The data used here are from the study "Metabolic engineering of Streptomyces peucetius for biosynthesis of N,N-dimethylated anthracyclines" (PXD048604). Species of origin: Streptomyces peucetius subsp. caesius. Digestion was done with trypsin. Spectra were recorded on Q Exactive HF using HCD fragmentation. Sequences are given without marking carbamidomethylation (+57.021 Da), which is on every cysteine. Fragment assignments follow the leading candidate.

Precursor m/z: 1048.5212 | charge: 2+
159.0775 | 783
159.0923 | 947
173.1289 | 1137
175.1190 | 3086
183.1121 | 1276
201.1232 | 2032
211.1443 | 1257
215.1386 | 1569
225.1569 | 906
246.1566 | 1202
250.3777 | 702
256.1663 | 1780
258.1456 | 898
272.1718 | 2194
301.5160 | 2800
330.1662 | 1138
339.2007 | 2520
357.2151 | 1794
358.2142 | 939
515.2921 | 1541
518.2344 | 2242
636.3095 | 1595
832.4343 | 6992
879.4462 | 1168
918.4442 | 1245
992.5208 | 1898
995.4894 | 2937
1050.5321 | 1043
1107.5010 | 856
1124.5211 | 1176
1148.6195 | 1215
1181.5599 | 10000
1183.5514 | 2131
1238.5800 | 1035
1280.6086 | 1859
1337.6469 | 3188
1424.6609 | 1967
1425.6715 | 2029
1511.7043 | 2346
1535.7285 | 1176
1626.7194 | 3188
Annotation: 175.12 = y1 +R; 246.16 = y2 +A; 636.31 = y5 +TW(+31.99)A; 832.43 = y7 +PV; 995.49 = y8 +Y; 1124.52 = y9 +E; 1181.56 = y10 +G; 1280.61 = y11 +V; 1337.65 = y12 +G; 1424.66 = y13 +S; 1511.70 = y14 +S; 1626.72 = y15 +D; 256.17 = b3 +GVV; 357.22 = b4 +T; 518.23 = y4-NH3; 1107.50 = y9-NH3; 339.20 = b4-H2O; 173.13 = internal-VT-CO; 183.11 = internal-VT-H2O; 201.12 = internal-VT; 215.14 = internal-TL; 330.17 = internal-TLD; 159.09 = W immonium; 1425.67 = y13 isotope
Proposed sequence: GVVTLDSSGVGEYPVTW(+31.99)AAR
Probability correct: 85%
Runners-up: something unlisted - 15%
Modifications: dioxidation on W17; Theoretical neutral mass: 2095.0222 Da; Precursor error: +2.7 ppm; Intensity explained: 72%; Bond coverage: 14 of 19; Observed mass: 2095.028 Da; Residues the ladder does not order: G1-V3, P14-V15, T16-A18